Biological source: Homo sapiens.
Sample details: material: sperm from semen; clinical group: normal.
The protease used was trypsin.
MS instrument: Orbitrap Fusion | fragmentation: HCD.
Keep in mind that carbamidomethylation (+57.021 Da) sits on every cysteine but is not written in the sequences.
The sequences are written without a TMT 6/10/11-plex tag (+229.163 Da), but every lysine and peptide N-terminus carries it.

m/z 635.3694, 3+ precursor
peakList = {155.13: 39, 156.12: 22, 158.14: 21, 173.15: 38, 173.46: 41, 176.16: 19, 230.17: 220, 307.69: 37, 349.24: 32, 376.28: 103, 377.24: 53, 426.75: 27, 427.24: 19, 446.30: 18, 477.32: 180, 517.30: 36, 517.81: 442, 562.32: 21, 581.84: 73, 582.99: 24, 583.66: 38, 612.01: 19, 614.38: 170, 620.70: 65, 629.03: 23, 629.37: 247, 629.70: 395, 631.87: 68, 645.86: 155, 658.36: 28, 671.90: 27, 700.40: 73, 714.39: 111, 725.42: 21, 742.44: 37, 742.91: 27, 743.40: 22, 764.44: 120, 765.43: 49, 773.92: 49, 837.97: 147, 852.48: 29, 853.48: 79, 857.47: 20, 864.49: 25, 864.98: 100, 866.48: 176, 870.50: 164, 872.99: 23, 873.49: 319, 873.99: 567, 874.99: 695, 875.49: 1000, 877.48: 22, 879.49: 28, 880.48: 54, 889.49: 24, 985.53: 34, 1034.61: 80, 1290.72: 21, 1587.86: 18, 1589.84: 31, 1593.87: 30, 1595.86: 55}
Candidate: FGQKDQQHTK
P(correct): 0.99
Modifications: only the fixed ones; Elemental formula: C76[13C]12H141N20[15N]3O23; Calculated monoisotopic mass: 1903.0884 Da; Precursor error: -1.1 ppm; Explained intensity: 42%; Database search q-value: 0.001; Source protein: Semenogelin-2 (SEMG2, Q02383); Protein positions: 49-58; Organism: Homo sapiens; Termini: one end was not made by the enzyme; Stretches of unproven order: G2-Q3
Fragment ions:
  230.17 tag ion
  307.69 y3++
  349.24 a1+
  376.28 y1+
  377.24 b1+
  426.75 y5-H2O++
  427.24 y5-NH3++
  477.32 y2+
  517.81 b5++
  562.32 b3+
  581.84 b6++
  614.38 y3+
  629.37 precursor-H2O+++
  629.70 precursor-NH3+++
  645.86 b7++
  671.90 y7++
  714.39 b8++
  725.42 y4-NH3+
  742.44 y4+
  764.44 y9++
  852.48 y5-H2O+
  853.48 y5-NH3+
  870.50 y5+
  985.53 y6+
  1034.61 b5+
  1290.72 b7+